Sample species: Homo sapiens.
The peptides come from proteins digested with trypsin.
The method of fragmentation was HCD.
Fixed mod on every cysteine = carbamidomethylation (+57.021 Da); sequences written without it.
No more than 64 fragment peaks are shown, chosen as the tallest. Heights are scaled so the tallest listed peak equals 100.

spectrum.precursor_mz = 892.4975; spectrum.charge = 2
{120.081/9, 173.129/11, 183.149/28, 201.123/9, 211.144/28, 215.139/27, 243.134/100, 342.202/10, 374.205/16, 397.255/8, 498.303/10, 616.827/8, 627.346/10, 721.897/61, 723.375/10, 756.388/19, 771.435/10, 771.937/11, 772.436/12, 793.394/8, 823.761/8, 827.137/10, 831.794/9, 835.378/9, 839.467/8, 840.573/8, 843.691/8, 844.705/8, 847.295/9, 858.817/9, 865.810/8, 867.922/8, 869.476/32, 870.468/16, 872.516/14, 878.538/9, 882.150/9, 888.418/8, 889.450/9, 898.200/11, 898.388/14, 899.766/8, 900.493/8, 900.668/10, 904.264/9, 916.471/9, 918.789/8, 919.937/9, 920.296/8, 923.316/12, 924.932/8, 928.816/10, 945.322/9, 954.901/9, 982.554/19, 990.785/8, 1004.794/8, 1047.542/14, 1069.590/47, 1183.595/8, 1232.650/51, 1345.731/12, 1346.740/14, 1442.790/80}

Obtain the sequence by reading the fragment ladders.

Charge 2+ and m/z 892.4975 put the neutral mass of the precursor at 1782.980 Da.

y-ion ladder, read starting at the C-terminus, from H2O plus a proton (19.018):
y? 397.255: +378.237 = unidentified residues
y? 498.303: +101.048 = T
y? 627.346: +129.043 = perhaps E
y? 756.388: +129.042 = E
y? 869.476: +113.088 = L/I
y? 982.554: +113.078 = L/I
y? 1069.590: +87.036 = S
y? 1232.650: +163.060 = Y
y? 1345.731: +113.081 = L/I
y? 1442.790: +97.059 = P
The whole peptide (MH+) lies 341.20 above the last y ion, matching unidentified residues

b ions: N-terminus first, starting mass one proton (1.007):
b2 243.134: +242.127 = possibly E + L/I, or K + N (order not shown)
b3 342.202: +99.068 = V

Reading, N- to C-terminus: {242.127}VPLYSLLE{129.043}T{378.237} (unresolved stretches are given as masses). Mass does not tell L from I, so L stands for either.

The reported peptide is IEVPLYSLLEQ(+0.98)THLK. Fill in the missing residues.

242.127 = IE (calculated 242.127)
129.043 = Q(+0.98) (calculated 129.043)
378.237 = HLK (calculated 378.238)
Peptide mass: 1782.977 Da (calculated).

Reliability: 0.99
Fragment annotation: 173.129 = internal-SL-CO, 183.149 = internal-PL-CO, 201.123 = internal-SL, 211.144 = internal-PL, 215.139 = a2, 243.134 = b2, 342.202 = b3, 374.205 = internal-PLY, 397.255 = y3, 498.303 = y4, 616.827 = y10^2, 627.346 = y5, 721.897 = y12^2, 756.388 = y6, 771.435 = y13^2, 771.937 = y13^2 iso1, 772.436 = y13^2 iso2, 869.476 = y7, 982.554 = y8, 1069.590 = y9, 1232.650 = y10, 1345.731 = y11, 1346.740 = y11 iso1, 1442.790 = y12